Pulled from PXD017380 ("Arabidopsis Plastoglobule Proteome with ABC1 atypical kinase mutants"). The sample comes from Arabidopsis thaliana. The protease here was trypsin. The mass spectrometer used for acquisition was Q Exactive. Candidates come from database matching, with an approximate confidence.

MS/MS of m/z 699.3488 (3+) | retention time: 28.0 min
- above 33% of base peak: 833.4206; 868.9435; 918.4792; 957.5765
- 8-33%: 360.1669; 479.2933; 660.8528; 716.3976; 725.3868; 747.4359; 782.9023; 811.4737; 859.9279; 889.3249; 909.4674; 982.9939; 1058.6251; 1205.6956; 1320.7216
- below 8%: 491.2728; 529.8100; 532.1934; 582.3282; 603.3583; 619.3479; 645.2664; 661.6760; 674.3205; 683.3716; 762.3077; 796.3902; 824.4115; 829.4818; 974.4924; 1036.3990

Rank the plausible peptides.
{"MEVATDEDFTPIKQDTKK": "firm, 99%"}

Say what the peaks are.
y8^2 (479.2933), y9^2 (529.8100), internal-PIKQD (582.3282), y10^2 (603.3583), y5 (619.3479), y11^2 (660.8528), internal-PIKQDT (683.3716), y12^2 (725.3868), y6 (747.4359), y13^2 (782.9023), y14-H2O^2 (824.4115), y14^2 (833.4206), y15-H2O^2 (859.9279), y15^2 (868.9435), y16-H2O^2 (909.4674), y16^2 (918.4792), y8 (957.5765), y17-NH3^2 (974.4924), y17^2 (982.9939), y9 (1058.6251), y10 (1205.6956), y11 (1320.7216)

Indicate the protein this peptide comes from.
Soluble inorganic pyrophosphatase 6, chloroplastic (PPA6, Q9LXC9), residues 119 to 136; number of other genes with the same peptide: 1.

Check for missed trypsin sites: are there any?
After K13 and K17; 2 in total.